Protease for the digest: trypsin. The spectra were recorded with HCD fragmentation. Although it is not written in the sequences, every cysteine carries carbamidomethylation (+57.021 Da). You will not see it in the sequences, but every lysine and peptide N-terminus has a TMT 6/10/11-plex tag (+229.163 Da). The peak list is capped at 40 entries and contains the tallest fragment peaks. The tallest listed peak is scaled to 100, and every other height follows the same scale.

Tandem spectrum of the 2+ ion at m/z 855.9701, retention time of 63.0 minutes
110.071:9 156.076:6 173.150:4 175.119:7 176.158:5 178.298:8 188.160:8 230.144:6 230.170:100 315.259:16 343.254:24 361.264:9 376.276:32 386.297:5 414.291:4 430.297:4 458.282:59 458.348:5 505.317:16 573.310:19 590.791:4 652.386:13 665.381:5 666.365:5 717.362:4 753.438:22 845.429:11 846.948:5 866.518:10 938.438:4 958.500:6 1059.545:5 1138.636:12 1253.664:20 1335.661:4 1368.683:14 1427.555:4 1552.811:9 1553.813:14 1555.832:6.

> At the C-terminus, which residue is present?
Residue: lysine (K).

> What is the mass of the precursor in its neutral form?
Neutral mass: 1709.926 Da; formula: (m/z − 1.00728) × 2.

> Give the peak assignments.
intact tag = 230.17; a1+ = 315.26; b1+ = 343.25; y1+ = 376.28; b2+ = 458.28; y2+ = 505.32; b3+ = 573.31; y3+ = 652.39; b5+ = 717.36; y4+ = 753.44; b6+ = 845.43; y5+ = 866.52; b7+ = 958.50; b8+ = 1059.55; y8+ = 1138.64; y9+ = 1253.66; b10+ = 1335.66; y10+ = 1368.68

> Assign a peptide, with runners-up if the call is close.
* LN(deam)DGSQITFEK, 99%

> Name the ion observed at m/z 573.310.
Peak m/z 573.310 -> b3+: the first 3 residues (LND), charge 1+.

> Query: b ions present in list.
b1, b2, b3, b5, b6, b7, b8 and b10.

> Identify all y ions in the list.
y1, y2, y3, y4, y5, y8, y9 and y10.